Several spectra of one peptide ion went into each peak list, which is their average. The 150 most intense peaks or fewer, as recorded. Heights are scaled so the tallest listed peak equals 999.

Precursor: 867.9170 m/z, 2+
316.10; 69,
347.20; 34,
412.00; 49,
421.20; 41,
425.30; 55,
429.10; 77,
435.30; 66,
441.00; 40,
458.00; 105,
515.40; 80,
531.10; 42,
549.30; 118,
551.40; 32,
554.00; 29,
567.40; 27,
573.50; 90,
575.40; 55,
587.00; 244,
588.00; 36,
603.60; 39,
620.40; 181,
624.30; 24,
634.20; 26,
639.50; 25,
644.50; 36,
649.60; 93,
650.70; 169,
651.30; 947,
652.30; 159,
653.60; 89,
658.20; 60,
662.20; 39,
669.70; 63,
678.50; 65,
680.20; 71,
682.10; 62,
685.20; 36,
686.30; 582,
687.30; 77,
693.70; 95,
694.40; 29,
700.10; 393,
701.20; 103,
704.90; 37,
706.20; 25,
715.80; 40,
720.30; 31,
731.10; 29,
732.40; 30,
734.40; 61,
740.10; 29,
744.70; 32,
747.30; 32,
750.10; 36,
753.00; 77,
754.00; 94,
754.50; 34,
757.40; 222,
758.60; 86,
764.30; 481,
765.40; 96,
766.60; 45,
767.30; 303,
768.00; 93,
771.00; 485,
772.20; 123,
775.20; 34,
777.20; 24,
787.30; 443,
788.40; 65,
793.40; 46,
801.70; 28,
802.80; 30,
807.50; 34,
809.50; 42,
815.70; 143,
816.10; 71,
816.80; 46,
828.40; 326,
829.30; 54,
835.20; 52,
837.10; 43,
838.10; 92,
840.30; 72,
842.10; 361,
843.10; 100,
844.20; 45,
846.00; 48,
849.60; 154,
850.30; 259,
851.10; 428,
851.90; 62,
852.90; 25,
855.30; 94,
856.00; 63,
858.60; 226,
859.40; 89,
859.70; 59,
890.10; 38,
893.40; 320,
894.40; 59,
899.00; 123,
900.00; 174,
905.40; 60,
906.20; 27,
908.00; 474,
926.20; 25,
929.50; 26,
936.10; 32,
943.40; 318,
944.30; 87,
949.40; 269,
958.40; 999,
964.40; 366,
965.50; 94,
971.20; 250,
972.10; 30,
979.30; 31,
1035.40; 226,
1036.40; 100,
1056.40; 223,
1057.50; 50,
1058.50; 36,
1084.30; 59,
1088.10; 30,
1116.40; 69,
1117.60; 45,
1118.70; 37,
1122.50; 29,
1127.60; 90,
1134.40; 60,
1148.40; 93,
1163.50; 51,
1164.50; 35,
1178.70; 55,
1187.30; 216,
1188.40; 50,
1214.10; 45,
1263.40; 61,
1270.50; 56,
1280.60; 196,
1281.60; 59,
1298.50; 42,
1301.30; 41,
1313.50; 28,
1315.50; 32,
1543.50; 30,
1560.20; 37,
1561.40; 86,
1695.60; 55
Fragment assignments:
651.30: y5
764.30: y6 +L
893.40: y7 +E
964.40: y8 +A
1035.40: y9 +A
1148.40: y10 +L
458.00: b3 +C(pyrocam)QW
587.00: b4 +E
700.10: b5 +L
771.00: b6 +A
842.10: b7 +A
971.20: b8 +E
1084.30: b9 +L
634.20: y5-NH3
747.30: y6-NH3
787.30: y13-H2O++
441.00: b3-NH3
682.10: b5-H2O
754.00: b6-NH3
1543.50: b13-NH3
858.60: precursor-H2O++
588.00: b4 M+1
652.30: y5 M+1
701.20: b5 M+1
765.40: y6 M+1
843.10: b7 M+1
894.40: y7 M+1
965.50: y8 M+1
972.10: b8 M+1
1036.40: y9 M+1
Ranked matches:
- C(pyrocam)QWELAAELPEIHR | 99%
Backbone bonds with an ion: 7 of 13
Taxon: Escherichia coli

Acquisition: Organism: Escherichia coli. MS2 fragmentation method: CID. The fragment scans are low resolution (about ±0.5 m/z).